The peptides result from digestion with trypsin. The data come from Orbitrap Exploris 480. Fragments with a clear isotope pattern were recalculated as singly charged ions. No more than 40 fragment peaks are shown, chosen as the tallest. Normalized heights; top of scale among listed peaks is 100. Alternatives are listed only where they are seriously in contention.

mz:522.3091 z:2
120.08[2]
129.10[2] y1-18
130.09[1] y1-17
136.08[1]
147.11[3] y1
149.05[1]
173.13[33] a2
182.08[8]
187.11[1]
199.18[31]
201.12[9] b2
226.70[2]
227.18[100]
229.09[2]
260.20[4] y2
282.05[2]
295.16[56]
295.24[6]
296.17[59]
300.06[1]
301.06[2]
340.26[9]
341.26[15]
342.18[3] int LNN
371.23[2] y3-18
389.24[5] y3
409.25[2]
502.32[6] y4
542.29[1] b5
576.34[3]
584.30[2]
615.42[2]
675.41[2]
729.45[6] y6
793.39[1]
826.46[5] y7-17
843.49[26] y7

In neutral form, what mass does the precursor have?
1042.604 Da, calculated as (m/z − 1.00728) × 2.

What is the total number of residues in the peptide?
The peptide is 9 residues long.

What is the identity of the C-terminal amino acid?
Lysine, i.e. K.

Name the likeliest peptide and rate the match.
SLNNLIELK, probability 99%

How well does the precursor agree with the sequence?
Since the calculated m/z is 522.3084, the error works out to +1.3 ppm.

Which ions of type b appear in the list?
b2 and b5.